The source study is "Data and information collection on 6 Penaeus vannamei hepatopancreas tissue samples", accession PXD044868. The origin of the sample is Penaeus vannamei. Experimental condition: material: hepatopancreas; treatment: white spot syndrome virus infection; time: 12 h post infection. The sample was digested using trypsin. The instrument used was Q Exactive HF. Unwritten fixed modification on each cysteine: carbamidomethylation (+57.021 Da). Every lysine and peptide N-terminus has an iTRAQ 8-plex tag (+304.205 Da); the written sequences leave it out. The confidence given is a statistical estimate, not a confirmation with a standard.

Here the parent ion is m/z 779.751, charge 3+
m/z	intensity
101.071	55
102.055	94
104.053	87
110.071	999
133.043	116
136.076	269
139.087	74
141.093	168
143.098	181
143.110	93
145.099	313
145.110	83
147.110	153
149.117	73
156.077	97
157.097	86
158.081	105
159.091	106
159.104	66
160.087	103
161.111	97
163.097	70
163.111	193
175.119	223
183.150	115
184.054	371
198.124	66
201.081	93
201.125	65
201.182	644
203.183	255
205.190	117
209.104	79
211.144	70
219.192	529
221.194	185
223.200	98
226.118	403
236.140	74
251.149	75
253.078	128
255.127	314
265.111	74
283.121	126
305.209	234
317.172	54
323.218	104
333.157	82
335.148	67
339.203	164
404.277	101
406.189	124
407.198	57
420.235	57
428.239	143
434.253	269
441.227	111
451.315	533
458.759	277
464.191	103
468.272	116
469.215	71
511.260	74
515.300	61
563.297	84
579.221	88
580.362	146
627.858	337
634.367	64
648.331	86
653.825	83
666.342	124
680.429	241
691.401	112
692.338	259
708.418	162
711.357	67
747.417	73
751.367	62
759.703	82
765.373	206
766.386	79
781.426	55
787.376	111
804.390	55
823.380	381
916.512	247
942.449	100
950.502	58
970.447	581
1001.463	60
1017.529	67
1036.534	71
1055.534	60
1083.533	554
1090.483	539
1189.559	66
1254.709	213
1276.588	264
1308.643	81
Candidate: EEEMFIPQLHAQEK
Match confidence: very strong, 99%
Alternatives: none close
Modifications: only the fixed ones; Chemical formula: C90[13C]14H165N25[15N]2O31S; Calculated mass: 2336.2296 Da; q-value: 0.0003; Protein's organism: Penaeus vannamei; Residues whose order the peaks leave open: P7-Q8, H10-A11
Assigned peaks: 451.32 y(1); 580.36 y(2); 708.42 y(3); 916.51 y(5); 458.76 y(5) 2+; 515.30 y(6) 2+; 1254.71 y(8); 627.86 y(8) 2+; 434.25 b(1); 563.30 b(2); 692.34 b(3); 823.38 b(4); 970.45 b(5); 1083.53 b(6); 1308.64 b(8); 942.45 a(5); 1055.53 a(6); 339.20 int(IPQ); 101.07 Q immonium; 102.06 E immonium; 104.05 M immonium; 110.07 H immonium